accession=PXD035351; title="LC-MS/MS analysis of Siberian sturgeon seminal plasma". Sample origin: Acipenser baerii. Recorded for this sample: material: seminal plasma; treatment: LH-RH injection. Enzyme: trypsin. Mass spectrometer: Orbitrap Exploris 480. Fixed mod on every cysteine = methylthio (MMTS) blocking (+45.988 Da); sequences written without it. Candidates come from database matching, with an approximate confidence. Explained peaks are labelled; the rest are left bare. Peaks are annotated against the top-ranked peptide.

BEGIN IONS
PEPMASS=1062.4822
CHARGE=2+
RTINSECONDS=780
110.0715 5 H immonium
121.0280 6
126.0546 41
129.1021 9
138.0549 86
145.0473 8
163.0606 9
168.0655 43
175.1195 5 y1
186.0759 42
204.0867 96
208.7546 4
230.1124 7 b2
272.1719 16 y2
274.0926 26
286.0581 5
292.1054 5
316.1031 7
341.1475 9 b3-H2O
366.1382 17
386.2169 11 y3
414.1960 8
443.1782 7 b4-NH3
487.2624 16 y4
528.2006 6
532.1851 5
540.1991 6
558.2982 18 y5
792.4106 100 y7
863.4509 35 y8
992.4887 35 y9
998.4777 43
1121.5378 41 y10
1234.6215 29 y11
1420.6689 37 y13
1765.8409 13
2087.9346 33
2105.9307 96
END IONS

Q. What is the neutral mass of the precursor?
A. With 1.00728 as the proton mass, (m/z − 1.00728) × 2 = 2122.950 Da.

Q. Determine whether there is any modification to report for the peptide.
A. Negative.

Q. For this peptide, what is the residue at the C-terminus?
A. R, that is, arginine.

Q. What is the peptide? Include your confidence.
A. QTETDEGELEEAPHATNPR
Probability correct: 99%

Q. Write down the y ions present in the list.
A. y1, y2, y3, y4, y5, y7, y8, y9, y10, y11 and y13.

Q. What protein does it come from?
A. Antithrombin-III (EOD39_11455, A0A444UNQ6, Acipenser ruthenus), residues 1108 to 1126.

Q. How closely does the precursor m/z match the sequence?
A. Using the theoretical m/z of 1062.4774, one obtains an error of +4.5 ppm.